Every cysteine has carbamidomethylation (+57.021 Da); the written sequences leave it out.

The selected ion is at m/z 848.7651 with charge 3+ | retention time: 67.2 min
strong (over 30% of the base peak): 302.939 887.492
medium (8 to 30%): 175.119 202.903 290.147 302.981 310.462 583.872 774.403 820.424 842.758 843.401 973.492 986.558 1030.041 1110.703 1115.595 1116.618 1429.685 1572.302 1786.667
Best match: LNEELKVDEETQ[+0.9840]EVLENLKDR (tentative, 45%); LNEELKVDEETQEVLENLKDR at M+1 (doubtful, 35%)
A deamidated peptide is hard to tell from a heavier isotope of the unmodified one.
Measured neutral mass: 2543.273 Da
Identified fragments for the first candidate: 175.12: y1; 290.15: y2; 774.40: y6; 887.49: y7; 986.56: y8; 1115.60: y9; 973.49: y16^2; 1030.04: y17^2; 1429.69: b12; 842.76: precursor-18^3

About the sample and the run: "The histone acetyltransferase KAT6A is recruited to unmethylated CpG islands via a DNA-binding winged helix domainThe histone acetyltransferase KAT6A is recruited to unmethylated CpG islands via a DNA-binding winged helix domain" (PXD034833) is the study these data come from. The material is from Homo sapiens. Affinity purification–mass spectrometry to identify interaction partners of the histone acetyltransferase KAT6A. FLAG-HA-tagged wild-type KAT6A, a winged helix WH1 KQ-AA DNA-binding mutant and a FLAG-HA-GFP control were stably expressed in HEK293 cells and immunoprecipitated, in biological triplicates. Digestion of the proteins employed trypsin. Setup: Q Exactive HF, HCD.